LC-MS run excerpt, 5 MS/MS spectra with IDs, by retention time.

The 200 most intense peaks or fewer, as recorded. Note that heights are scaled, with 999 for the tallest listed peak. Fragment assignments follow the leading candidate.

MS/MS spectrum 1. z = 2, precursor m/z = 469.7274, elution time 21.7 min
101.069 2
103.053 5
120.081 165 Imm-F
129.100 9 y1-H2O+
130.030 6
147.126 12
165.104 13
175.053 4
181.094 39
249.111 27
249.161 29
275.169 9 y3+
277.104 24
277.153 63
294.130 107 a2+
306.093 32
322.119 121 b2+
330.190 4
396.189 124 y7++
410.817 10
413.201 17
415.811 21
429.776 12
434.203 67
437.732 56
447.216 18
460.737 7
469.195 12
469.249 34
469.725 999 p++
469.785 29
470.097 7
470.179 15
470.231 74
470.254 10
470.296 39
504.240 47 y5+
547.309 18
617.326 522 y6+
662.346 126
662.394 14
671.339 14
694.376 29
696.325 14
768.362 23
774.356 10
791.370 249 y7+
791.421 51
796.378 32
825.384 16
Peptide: FC[+71.0371]LDNGAK (confidence 90%)

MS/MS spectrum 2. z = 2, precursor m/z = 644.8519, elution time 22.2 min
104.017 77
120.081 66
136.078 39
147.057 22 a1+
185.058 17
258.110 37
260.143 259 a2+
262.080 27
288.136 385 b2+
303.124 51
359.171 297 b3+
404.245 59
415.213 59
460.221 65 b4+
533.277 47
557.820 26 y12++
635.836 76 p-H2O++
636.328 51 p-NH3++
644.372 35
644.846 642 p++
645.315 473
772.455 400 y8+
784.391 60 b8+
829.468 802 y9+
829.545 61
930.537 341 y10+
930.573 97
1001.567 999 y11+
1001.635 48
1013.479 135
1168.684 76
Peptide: C[+71.0371]LATGPGIASTVK (confidence 90%)

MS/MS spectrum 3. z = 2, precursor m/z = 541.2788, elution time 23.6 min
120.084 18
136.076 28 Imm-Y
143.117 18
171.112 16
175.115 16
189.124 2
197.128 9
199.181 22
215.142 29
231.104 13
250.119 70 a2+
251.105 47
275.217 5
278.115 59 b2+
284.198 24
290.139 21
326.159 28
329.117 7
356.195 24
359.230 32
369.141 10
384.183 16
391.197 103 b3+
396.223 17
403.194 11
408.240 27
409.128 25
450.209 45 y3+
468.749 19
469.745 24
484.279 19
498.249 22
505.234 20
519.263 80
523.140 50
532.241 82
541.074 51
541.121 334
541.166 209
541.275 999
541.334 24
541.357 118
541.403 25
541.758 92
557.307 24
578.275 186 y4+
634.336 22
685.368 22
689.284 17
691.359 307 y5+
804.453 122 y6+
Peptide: NYLLQC[+71.0371]TR (confidence 90%)

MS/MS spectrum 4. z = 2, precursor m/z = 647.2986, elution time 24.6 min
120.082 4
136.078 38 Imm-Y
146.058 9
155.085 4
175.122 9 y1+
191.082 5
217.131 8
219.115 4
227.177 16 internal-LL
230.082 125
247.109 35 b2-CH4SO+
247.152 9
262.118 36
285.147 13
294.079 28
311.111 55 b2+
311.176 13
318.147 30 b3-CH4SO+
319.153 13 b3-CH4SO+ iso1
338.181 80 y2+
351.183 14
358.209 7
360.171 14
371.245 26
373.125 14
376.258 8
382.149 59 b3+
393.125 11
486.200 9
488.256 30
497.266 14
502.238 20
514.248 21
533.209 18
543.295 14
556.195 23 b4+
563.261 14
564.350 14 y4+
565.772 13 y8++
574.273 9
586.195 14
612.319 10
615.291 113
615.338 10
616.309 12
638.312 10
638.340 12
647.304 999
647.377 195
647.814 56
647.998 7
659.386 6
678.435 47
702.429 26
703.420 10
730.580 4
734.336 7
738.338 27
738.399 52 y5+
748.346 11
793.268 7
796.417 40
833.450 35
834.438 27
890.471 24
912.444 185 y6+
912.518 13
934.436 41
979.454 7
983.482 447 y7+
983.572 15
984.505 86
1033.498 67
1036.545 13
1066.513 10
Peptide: YM[+15.9949]AC[+71.0371]C[+71.0371]LLYR (confidence 90%)

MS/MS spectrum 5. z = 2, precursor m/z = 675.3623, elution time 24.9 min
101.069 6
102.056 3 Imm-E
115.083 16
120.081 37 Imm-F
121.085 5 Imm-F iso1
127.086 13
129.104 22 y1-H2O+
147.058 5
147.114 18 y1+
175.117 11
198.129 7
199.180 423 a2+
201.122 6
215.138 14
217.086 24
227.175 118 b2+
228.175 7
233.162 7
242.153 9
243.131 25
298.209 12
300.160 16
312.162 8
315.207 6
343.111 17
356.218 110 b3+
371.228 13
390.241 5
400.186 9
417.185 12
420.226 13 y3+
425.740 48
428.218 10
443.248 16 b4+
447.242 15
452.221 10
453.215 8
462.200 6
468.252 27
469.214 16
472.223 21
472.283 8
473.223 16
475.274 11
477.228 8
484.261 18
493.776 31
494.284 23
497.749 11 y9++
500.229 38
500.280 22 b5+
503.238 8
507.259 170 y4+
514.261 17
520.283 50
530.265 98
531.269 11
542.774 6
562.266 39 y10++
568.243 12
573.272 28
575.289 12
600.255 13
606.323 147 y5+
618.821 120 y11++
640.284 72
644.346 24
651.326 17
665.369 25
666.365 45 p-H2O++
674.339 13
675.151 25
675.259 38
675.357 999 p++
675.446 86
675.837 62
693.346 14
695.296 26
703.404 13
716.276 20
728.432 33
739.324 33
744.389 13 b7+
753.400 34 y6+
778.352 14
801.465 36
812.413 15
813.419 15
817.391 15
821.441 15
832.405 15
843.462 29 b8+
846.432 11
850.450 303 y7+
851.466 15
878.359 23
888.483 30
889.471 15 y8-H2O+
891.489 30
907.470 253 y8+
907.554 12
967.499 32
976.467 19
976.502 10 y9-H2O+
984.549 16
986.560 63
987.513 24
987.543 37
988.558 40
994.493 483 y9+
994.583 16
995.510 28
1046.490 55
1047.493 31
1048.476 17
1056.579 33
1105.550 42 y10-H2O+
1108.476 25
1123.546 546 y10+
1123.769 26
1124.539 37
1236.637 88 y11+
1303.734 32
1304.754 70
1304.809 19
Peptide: ILESGPFVSC[+71.0371]VK (confidence 90%)

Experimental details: Sample species: Homo sapiens. Conditions of this sample: strain: SiHa (cervical carcinoma); material: cells; treatment: untreated; time: 24 h; medium: DMEM with 10% fetal bovine serum; method: nanoLC-Q-TOF shotgun proteomics. Proteins were digested with trypsin.